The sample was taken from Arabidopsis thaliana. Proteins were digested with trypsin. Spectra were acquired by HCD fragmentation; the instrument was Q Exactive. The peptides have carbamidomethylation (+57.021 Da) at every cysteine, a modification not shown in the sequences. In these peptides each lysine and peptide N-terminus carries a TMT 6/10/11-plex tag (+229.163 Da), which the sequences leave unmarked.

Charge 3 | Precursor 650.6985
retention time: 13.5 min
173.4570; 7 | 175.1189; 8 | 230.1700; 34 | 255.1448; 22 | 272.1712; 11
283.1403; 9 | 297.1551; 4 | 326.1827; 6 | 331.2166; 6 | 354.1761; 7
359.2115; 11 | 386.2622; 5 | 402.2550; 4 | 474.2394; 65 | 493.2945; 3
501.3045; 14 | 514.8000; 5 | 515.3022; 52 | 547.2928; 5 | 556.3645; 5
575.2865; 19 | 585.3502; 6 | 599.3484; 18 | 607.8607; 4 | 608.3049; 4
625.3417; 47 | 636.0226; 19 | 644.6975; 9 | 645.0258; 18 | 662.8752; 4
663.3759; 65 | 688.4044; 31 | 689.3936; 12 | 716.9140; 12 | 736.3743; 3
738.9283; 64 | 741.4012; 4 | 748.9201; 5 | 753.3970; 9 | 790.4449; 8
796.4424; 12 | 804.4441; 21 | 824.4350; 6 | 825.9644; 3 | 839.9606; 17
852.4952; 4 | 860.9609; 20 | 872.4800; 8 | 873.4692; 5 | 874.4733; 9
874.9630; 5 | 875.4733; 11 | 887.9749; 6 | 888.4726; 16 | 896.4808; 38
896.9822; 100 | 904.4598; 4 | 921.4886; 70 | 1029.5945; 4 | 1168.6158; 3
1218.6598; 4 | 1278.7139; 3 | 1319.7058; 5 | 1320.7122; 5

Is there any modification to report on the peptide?
No, none.

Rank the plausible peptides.
EDTPKPAQPGQAPR 0.99

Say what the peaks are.
y1+ (175.12), tag ion (230.17), y2-NH3+ (255.14), y2+ (272.17), internal-QPG (283.14), internal-PAQ (297.16), y3-NH3+ (326.18), a1+ (331.22), internal-AQPG (354.18), b1+ (359.21), b2+ (474.24), b5++ (515.30), a3+ (547.29), internal-TPK (556.36), b3+ (575.29), b7++ (599.35), y6+ (625.34), p-H2O+++ (644.70), p-NH3+++ (645.03), b8++ (663.38), y11++ (688.40), y7-NH3+ (736.37), y12++ (738.93), y7+ (753.40), y13++ (796.44), b11++ (804.44), y8+ (824.44), b12++ (839.96), y9-NH3+ (904.46), y9+ (921.49), b5+ (1029.59)

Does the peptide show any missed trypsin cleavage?
No.

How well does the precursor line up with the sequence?
Theory gives m/z 650.6985; the error is then 0.0 ppm.